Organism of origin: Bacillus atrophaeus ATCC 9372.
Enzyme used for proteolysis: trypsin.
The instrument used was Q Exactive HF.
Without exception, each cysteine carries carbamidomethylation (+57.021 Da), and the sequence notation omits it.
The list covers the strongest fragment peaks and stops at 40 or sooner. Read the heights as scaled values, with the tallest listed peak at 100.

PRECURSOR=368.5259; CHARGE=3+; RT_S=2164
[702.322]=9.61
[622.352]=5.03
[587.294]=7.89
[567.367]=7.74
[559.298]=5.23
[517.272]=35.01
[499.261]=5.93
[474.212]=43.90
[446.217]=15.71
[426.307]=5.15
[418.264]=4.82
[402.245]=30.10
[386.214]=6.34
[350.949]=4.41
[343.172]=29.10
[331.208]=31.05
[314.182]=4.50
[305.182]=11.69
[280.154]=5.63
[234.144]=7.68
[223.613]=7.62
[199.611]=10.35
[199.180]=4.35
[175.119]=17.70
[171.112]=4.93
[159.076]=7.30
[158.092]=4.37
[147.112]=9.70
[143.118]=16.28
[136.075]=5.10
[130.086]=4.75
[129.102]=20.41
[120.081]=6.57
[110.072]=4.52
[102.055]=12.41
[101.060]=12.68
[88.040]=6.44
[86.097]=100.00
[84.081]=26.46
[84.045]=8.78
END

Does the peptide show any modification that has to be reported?
No reportable modification.

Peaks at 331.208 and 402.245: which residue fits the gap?
Delta = 71.037; match: alanine (A) (residue mass 71.037).

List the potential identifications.
ARDMIDAGVR [99%]

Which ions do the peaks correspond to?
175.119 = y1; 331.208 = y3; 402.245 = y4; 517.272 = y5; 343.172 = b3; 474.212 = b4; 587.294 = b5; 702.322 = b6; 158.092 = y1-NH3; 314.182 = y3-NH3; 499.261 = y5-H2O; 446.217 = a4; 559.298 = a5; 86.097 = imm L/I; 88.040 = imm D

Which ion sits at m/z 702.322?
The peak at m/z 702.322 is assigned to b6, which represents the first 6 residues (ARDMID), charge 1+.

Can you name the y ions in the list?
y1, y3, y4 and y5.